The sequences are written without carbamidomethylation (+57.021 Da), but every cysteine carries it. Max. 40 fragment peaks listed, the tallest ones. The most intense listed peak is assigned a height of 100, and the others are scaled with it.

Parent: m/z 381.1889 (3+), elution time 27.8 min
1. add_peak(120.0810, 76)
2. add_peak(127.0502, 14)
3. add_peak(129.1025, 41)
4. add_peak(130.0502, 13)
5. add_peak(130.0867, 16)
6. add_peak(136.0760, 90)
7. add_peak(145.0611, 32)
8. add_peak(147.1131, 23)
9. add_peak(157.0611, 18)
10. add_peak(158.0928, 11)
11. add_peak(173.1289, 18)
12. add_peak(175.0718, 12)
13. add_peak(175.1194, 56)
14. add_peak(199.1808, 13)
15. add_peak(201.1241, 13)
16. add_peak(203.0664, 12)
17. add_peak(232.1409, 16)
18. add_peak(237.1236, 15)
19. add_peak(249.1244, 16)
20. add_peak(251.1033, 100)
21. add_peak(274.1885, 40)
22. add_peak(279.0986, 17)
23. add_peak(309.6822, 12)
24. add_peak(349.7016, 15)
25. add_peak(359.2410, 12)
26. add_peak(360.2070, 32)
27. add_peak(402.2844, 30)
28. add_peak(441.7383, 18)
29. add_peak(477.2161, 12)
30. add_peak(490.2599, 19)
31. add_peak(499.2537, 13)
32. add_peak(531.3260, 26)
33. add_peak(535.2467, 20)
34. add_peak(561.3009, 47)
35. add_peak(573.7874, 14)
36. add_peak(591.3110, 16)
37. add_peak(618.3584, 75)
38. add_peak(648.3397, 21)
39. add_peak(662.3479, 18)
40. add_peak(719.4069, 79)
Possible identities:
* GSDYTSEVRK | 99%
Modified residues: none
Monoisotopic mass: 1140.5411 Da
Precursor mass error: +3.3 ppm
Cleavages seen: 7 of 9
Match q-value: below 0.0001
Observed mass: 1140.545 Da
Peaks accounted for: b2-H2O (127.0502) | y1-H2O (129.1025) | y1-NH3 (130.0867) | Imm-Y (136.0760) | b2 (145.0611) | y1 (147.1131) | internal SD-CO (175.0718) | internal SD (203.0664) | internal DY-CO (251.1033) | internal DY (279.0986) | y5 2+ (309.6822) | y6 2+ (360.2070) | y3 (402.2844) | y7 2+ (441.7383) | y8 2+ (499.2537) | y4 (531.3260) | y5 (618.3584) | y6 (719.4069)

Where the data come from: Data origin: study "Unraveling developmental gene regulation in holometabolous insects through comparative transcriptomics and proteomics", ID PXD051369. The sample was taken from Bombyx mori. Sample conditions: material: whole animal; time: pupa, day 3 post-pupation; stage: pupa. Digested with trypsin. Measured on Orbitrap Exploris 480 (HCD).